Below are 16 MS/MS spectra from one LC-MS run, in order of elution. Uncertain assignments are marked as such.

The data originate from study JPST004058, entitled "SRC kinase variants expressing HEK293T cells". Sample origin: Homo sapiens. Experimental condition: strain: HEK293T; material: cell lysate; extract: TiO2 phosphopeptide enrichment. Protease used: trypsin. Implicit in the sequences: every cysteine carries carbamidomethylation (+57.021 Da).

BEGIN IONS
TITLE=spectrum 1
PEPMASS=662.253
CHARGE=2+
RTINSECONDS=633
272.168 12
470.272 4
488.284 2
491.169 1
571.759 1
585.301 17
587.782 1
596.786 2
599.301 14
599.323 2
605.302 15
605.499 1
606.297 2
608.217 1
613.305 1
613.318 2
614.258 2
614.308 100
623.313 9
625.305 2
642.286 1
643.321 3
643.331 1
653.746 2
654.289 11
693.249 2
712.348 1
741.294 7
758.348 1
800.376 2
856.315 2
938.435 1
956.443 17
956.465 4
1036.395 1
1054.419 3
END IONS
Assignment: QDVCQS(+79.97)YSEK (0.20); or QDVCQSY(+79.97)SEK (0.20); or QDVCQSYS(+79.97)EK (0.20); or something unlisted (0.40)
The site of the modification is ambiguous.
Observed mass: 1322.491 Da
Fragment ions for the leading candidate:
y7^2+: 491.169
precursor-NH3^2+: 653.746
y5: 693.249

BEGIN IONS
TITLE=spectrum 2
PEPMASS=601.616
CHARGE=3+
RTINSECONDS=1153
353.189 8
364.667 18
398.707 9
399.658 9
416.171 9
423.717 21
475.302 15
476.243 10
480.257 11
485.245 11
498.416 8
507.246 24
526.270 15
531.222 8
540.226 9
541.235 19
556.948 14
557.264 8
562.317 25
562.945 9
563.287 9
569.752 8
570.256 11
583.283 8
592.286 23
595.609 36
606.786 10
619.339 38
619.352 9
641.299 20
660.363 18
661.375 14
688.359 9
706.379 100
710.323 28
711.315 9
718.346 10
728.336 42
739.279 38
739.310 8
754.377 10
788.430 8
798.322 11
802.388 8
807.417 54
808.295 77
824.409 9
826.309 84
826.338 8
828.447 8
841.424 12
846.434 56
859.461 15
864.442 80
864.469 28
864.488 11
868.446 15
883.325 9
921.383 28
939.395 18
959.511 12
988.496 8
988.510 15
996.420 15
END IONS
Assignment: RAQS(+79.97)TDSLGTSGSLQSK (0.80); or RAQST(+79.97)DSLGTSGSLQSK (0.20)
The site of the modification is ambiguous.
Observed mass: 1801.826 Da
Fragment ions for the leading candidate:
b7-H3PO4^2+: 364.667
y9-H2O^2+: 423.717
y10-H2O^2+: 480.257
b5-H3PO4: 526.270
b10-H2O^2+: 540.226
y5: 562.317
precursor-H2O^3+: 595.609
y6: 619.339
b6-H3PO4: 641.299
y7-H2O: 688.359
y7: 706.379
b7-H3PO4: 728.336
b6: 739.279
y8: 807.417
b7-H2O: 808.295
b7: 826.309
b8-H3PO4: 841.424
y9-H2O: 846.434
y9: 864.442
b8-H2O: 921.383
b8: 939.395
y10-H2O: 959.511
b9: 996.420
Probably mixed in: TNEAQAIETAR [z=2] - y6 660.363, y7 788.430, y8 859.461, y9 988.510

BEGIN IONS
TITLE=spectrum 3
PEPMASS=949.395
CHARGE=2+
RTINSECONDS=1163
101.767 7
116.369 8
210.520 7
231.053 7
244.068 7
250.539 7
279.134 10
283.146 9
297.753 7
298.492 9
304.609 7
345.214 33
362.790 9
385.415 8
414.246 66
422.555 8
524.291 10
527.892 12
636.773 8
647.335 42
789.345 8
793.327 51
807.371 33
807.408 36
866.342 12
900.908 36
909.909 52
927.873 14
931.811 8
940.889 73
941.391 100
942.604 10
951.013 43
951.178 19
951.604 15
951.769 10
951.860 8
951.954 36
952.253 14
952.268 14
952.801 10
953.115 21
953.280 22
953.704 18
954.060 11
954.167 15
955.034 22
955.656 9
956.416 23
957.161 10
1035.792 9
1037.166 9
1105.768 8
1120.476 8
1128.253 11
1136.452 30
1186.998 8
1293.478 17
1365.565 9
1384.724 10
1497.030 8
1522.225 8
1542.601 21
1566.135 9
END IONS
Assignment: RAETFAGY(+79.97)DCTNSPTK (0.85); or something unlisted (0.15)
Mods: phosphorylation on Y8 | Bond coverage: 4 of 15 | Observed mass: 1896.775 Da
Fragment ions:
y3: 345.214
y6: 647.335
y7-H2O: 789.345
y7: 807.371
precursor-NH3^2+: 940.889
precursor-NH3^2+ iso1: 941.391
y11: 1293.478

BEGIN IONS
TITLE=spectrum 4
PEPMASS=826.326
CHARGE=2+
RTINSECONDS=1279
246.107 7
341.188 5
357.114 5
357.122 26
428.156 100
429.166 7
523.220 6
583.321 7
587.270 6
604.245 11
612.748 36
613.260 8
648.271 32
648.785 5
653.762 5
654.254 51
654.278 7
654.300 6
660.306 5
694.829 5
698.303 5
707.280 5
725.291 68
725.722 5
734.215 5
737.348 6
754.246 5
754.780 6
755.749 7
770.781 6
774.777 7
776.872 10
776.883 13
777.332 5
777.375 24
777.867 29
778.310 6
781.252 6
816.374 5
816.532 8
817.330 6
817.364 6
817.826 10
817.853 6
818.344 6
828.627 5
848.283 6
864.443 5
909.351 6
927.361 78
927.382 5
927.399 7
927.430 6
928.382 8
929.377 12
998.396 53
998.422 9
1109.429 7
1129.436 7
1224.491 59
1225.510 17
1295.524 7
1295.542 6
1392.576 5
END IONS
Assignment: IY(+79.97)APEAPY(+79.97)TSHDK (0.90)
Mods: phosphorylation on Y2 and phosphorylation on Y8 | Bond coverage: 5 of 12 | Observed mass: 1650.637 Da
Fragment ions:
b2: 357.122
b3: 428.156
y5: 587.270
y10-NH3^2+: 604.245
y10^2+: 612.748
y11^2+: 648.271
b5: 654.254
b6-H2O: 707.280
b6: 725.291
precursor-H3PO4^2+: 777.332
int. PY(+79.97)TSHD: 781.252
precursor-H2O^2+: 817.330
precursor-NH3^2+: 817.826
y7-H2O: 909.351
y7: 927.361
y8: 998.396
y9-H2O: 1109.429
y10: 1224.491
y11: 1295.524

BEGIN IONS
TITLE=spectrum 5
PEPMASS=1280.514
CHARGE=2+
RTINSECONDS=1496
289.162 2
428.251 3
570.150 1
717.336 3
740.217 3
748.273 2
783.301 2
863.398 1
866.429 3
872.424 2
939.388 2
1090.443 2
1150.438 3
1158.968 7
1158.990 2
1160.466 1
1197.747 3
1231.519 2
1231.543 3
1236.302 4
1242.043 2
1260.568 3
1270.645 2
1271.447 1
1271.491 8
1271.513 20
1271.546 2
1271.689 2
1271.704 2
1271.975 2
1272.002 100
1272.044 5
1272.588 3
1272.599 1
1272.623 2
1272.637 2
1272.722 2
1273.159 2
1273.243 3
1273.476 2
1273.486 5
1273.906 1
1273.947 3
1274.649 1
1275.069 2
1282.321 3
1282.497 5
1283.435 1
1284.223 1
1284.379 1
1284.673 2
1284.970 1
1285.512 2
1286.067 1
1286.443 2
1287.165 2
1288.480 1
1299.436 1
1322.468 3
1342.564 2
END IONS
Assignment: QDHPSSMGVYGQES(+79.97)GGFSGPGENR (0.50); or QDHPSSMGVY(+79.97)GQESGGFSGPGENR (0.35); or QDHPSSMGVYGQESGGFS(+79.97)GPGENR (0.05)
The site of the modification is ambiguous.
Observed mass: 2559.013 Da
Fragment ions for the leading candidate:
y2: 289.162
b7: 783.301
y8: 863.398
b9: 939.388
y21^2+: 1090.443
y22-NH3^2+: 1150.438
y22^2+: 1158.968
precursor-H3PO4^2+: 1231.519
precursor-H2O^2+: 1271.513
precursor-NH3^2+: 1272.002
y12: 1273.486

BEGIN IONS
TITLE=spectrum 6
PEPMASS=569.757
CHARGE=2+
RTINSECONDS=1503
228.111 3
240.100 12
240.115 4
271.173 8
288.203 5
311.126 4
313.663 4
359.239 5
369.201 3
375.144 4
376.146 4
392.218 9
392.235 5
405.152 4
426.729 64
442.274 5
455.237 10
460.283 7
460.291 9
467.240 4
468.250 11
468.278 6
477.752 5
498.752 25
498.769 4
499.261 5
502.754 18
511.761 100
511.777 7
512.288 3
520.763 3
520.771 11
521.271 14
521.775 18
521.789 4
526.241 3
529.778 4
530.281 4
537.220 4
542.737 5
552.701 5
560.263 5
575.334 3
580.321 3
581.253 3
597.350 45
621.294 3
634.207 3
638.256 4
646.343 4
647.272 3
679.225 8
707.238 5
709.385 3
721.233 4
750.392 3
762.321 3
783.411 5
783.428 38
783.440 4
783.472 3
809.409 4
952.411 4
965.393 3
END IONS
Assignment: STS(+79.97)WHTALR (0.95)
Mods: phosphorylation on S3 | Bond coverage: 6 of 8 | Observed mass: 1137.499 Da
Fragment ions:
y2: 288.203
y3: 359.239
y6^2+: 392.218
y7-H3PO4^2+: 426.729
y4-H2O: 442.274
y4: 460.291
precursor-H3PO4^2+: 520.763
y8^2+: 526.241
y5-NH3: 580.321
b5-H3PO4: 581.253
y5: 597.350
b5: 679.225
y6: 783.428

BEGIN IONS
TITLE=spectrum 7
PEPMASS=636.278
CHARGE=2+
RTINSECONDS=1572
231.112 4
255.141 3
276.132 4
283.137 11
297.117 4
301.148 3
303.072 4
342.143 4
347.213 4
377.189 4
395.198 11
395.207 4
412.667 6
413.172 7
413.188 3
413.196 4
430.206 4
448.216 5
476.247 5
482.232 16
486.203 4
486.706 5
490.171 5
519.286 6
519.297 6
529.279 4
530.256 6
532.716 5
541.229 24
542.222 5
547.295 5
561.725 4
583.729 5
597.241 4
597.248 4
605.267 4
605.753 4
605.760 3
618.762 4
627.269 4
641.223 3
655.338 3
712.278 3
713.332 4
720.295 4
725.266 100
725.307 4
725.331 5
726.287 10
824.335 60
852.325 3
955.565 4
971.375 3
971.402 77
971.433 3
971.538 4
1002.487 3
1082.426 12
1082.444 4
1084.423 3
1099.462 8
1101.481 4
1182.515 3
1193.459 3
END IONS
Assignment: ATQFVY(+79.97)SYGR (0.99)
Mods: phosphorylation on Y6 | Bond coverage: 6 of 9 | Observed mass: 1270.541 Da
Fragment ions:
int. QF: 276.132
b3-H2O: 283.137
b3: 301.148
y3: 395.207
y6^2+: 412.667
b4-H2O: 430.206
b4: 448.216
int. TQFV: 476.247
y4: 482.232
y7^2+: 486.203
y7^2+ iso1: 486.706
int. FVY(+79.97): 490.171
b5-H2O: 529.279
b5-NH3: 530.256
y8-H2O^2+: 541.229
b5: 547.295
precursor-H2O^2+: 627.269
y5: 725.266
y6: 824.335
y7: 971.402
y8-NH3: 1082.426
y8: 1099.462
y9-H2O: 1182.515

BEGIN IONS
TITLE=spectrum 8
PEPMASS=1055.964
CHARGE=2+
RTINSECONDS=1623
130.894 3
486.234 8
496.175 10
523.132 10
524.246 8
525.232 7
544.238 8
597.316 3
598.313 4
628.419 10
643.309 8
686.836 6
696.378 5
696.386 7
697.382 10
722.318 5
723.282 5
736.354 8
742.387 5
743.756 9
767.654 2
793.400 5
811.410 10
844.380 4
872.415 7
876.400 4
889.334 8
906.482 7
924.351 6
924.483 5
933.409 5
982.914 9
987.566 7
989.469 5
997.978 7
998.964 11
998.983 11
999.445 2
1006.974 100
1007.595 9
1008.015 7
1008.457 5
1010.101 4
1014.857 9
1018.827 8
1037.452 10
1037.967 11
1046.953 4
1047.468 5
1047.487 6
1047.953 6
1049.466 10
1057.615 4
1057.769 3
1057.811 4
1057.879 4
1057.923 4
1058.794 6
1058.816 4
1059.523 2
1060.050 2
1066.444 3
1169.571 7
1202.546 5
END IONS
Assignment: S(+79.97)LSQGSTNSNMLDVQGGAHK (0.90); or SLS(+79.97)QGSTNSNMLDVQGGAHK (0.05)
The site of the modification is ambiguous.
Mods: phosphorylation on S1 | Bond coverage: 9 of 19 | Observed mass: 2109.913 Da
Fragment ions for the leading candidate:
b4: 496.175
y6: 597.316
b7-H3PO4: 643.309
y7: 696.378
b7-H2O: 723.282
y14^2+: 736.354
y8-H2O: 793.400
y8: 811.410
b9-H3PO4: 844.380
y17^2+: 872.415
y9-H2O: 906.482
b9-H2O: 924.351
y9: 924.483
b19^2+: 982.914
precursor-H3PO4^2+: 1006.974
precursor-H2O^2+: 1046.953
precursor-NH3^2+: 1047.468
y11: 1169.571
b12-H3PO4: 1202.546

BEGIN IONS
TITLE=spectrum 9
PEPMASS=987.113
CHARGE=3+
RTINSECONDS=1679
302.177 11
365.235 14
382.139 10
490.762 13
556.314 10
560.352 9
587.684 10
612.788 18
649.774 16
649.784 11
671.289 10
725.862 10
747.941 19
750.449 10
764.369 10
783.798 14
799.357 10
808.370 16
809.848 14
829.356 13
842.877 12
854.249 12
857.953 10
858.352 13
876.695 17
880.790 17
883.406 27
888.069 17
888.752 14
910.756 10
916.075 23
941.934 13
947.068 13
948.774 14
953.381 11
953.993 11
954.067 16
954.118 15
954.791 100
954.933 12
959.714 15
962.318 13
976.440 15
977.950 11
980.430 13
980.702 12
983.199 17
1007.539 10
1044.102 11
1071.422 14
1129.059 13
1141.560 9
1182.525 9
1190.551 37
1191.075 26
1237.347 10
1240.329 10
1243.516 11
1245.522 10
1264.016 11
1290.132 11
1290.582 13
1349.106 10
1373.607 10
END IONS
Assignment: TLS(+79.97)PTPASATAPTSQGIPTSDEEST(+79.97)PKK (0.20); or TLS(+79.97)PTPASATAPTSQGIPTSDEES(+79.97)TPKK (0.15); or TLS(+79.97)PTPASATAPTSQGIPTS(+79.97)DEESTPKK (0.05); or T(+79.97)LSPTPASATAPTSQGIPTSDEEST(+79.97)PKK (0.05); or something unlisted (0.55)
The site of the modification is ambiguous.
Observed mass: 2958.317 Da
Fragment ions for the leading candidate:
b3: 382.139
y11^2+: 649.784
y23-H3PO4^2+: 1141.560
y23^2+: 1190.551

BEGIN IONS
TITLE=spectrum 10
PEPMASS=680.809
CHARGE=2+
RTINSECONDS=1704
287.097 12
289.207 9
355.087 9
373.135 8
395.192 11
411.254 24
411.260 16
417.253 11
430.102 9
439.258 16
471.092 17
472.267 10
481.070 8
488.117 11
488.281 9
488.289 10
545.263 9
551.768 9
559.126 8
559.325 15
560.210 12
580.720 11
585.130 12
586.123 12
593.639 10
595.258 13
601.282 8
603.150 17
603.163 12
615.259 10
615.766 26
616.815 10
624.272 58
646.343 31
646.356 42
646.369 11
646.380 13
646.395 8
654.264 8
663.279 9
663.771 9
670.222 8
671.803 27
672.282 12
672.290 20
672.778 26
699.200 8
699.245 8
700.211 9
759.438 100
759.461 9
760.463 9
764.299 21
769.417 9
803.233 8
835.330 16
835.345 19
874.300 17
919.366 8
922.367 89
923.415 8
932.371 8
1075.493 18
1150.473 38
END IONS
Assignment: LPDISATY(+79.97)ASSR (0.90)
Mods: phosphorylation on Y8 | Bond coverage: 5 of 11 | Observed mass: 1359.603 Da
Fragment ions:
a4: 411.260
b4: 439.258
y11-H2O^2+: 615.259
y11-NH3^2+: 615.766
y11^2+: 624.272
precursor-H2O^2+: 671.803
precursor-NH3^2+: 672.290
y6: 764.299
y7: 835.330
y8: 922.367
y10: 1150.473

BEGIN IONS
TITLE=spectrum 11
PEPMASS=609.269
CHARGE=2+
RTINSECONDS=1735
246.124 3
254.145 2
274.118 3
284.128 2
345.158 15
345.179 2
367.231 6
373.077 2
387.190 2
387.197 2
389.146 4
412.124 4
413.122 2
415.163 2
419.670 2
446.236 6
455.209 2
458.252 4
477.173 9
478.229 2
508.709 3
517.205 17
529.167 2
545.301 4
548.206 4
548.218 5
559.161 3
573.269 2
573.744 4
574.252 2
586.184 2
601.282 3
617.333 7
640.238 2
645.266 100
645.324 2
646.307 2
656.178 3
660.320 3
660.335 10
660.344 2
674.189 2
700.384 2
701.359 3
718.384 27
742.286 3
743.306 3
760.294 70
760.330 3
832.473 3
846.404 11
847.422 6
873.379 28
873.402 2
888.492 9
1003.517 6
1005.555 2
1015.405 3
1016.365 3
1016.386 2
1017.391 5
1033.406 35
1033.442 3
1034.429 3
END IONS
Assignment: AICIDPAY(+79.97)SK (0.99)
Mods: phosphorylation on Y8 | Bond coverage: 7 of 9 | Observed mass: 1216.523 Da
Fragment ions:
b3: 345.158
int. CID: 389.146
int. PAY(+79.97): 412.124
b4: 458.252
y3: 477.173
y8^2+: 517.205
y4: 548.206
b5: 573.269
y9^2+: 573.744
y5: 645.266
y6-H2O: 742.286
y6: 760.294
y7: 873.379
y8-H2O: 1015.405
y8-NH3: 1016.386
y8: 1033.406

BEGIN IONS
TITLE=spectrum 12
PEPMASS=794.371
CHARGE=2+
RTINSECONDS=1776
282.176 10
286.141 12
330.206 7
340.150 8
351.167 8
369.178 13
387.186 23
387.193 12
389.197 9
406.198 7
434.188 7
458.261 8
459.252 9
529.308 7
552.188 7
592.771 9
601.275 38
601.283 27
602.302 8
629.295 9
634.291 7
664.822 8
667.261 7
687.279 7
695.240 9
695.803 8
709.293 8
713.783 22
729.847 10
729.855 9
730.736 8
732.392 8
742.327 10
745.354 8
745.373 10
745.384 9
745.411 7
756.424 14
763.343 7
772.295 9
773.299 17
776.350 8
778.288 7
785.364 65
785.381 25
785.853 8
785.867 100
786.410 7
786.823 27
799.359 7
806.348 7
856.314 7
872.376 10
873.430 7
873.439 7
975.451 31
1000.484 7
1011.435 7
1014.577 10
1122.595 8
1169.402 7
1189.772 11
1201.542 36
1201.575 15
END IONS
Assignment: EKEPEY(+79.97)TLLTER (0.90)
Mods: phosphorylation on Y6 | Bond coverage: 4 of 11 | Observed mass: 1586.727 Da
Fragment ions:
b3-H2O: 369.178
b3: 387.186
y3-H2O: 387.193
y9-NH3^2+: 592.771
y9^2+: 601.275
y11^2+: 729.847
precursor-H3PO4^2+: 745.384
precursor-H2O^2+: 785.364
precursor-NH3^2+: 785.853
precursor-H2O^2+ iso1: 785.867
b6: 856.314
y7: 975.451
y9: 1201.542

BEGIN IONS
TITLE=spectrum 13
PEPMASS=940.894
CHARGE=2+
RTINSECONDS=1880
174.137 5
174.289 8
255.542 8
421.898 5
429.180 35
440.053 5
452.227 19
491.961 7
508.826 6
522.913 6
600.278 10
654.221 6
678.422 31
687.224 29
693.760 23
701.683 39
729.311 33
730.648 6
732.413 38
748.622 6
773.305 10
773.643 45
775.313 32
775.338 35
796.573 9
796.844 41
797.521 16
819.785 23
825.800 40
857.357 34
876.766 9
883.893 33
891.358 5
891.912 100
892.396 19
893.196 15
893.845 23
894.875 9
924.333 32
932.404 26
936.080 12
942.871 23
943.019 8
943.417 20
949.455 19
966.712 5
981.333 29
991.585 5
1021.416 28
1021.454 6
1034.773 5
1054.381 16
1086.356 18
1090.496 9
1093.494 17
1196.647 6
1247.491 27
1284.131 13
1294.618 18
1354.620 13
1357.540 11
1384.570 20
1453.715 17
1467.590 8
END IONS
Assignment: YLEHGEYEGNLY(+79.97)GTR (0.70); or YLEHGEY(+79.97)EGNLYGTR (0.10); or YLEHGEYEGNLYGT(+79.97)R (0.05)
The site of the modification is ambiguous.
Observed mass: 1879.773 Da
Fragment ions for the leading candidate:
b5: 600.278
b6: 729.311
precursor-H3PO4^2+: 891.912
b7: 892.396
b8: 1021.416

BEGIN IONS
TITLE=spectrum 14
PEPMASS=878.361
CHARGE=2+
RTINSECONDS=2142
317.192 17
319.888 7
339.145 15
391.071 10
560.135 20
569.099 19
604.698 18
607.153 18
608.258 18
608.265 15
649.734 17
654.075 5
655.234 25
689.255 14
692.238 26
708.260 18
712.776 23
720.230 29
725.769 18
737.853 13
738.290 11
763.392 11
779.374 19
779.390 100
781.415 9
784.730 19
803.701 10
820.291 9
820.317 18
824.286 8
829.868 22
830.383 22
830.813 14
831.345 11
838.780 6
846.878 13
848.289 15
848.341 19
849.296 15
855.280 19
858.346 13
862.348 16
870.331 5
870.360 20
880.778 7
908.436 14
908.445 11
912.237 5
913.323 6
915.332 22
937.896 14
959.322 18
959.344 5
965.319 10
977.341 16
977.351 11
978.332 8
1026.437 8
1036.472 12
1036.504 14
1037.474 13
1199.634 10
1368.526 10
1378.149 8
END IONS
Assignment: M(+15.99)Y(+79.97)TDIQEPMFSAAR (0.90)
Mods: oxidation on M1 and phosphorylation on Y2 | Bond coverage: 6 of 13 | Observed mass: 1754.707 Da
Fragment ions:
y3: 317.192
b2: 391.071
b4: 607.153
a5: 692.238
b5: 720.230
y7: 779.390
a6: 820.291
b6: 848.289
b6 iso1: 849.296
y8: 908.436
b7-H2O: 959.322
b7: 977.341
y9: 1036.472
y9 iso1: 1037.474

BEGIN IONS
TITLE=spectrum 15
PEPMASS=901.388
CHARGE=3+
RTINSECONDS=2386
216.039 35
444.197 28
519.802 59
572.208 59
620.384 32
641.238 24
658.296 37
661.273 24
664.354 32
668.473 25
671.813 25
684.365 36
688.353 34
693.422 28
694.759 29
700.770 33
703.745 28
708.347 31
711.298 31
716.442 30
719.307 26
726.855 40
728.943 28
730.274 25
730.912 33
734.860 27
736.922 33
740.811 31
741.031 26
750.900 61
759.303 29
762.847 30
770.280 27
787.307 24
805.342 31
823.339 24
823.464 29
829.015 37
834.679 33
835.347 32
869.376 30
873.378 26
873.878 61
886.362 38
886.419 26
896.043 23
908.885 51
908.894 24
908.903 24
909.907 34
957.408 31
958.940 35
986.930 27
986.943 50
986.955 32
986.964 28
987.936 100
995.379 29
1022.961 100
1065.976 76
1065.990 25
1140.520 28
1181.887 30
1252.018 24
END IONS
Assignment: SLY(+79.97)QSAGVAPESFEY(+79.97)IEAHGTGTK (0.60); or something unlisted (0.40)
Observed mass: 2701.142 Da
Fragment ions:
b4: 572.208
b5-H2O: 641.238
b6: 730.274
a7: 759.303
b7-NH3: 770.280
b7: 787.307
y22^3+: 834.679
y15^2+: 873.378
b8: 886.362
y16^2+: 908.894
b9: 957.408
y18^2+: 986.943
y20^2+: 1065.976

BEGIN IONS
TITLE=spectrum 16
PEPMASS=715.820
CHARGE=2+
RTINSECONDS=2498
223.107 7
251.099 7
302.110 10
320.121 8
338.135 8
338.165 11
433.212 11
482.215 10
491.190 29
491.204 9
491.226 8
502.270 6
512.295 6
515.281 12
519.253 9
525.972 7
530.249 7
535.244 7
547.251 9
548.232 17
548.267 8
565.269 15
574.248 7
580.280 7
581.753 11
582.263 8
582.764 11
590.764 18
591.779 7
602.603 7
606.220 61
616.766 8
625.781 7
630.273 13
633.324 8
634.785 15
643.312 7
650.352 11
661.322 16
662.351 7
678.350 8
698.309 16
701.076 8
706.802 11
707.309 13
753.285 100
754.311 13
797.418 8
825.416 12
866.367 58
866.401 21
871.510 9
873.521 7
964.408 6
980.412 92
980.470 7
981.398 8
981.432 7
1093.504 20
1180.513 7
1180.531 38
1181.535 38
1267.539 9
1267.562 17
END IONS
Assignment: YSSLNLFDTY(+79.97)K (0.99)
Mods: phosphorylation on Y10 | Bond coverage: 8 of 10 | Observed mass: 1429.625 Da
Fragment ions:
a2: 223.107
b2: 251.099
b3-H2O: 320.121
b3: 338.135
b4-H2O: 433.212
y3: 491.190
y8^2+: 547.251
b5-NH3: 548.232
b5: 565.269
y9-H2O^2+: 581.753
y9-NH3^2+: 582.263
y9-NH3^2+ iso1: 582.764
y9^2+: 590.764
y4: 606.220
y10-NH3^2+: 625.781
a6: 650.352
b6-NH3: 661.322
b6: 678.350
precursor-H2O^2+: 706.802
precursor-NH3^2+: 707.309
y5: 753.285
a7: 797.418
b7: 825.416
y6: 866.367
y7: 980.412
y8: 1093.504
y9: 1180.531
y9 iso1: 1181.535
y10: 1267.562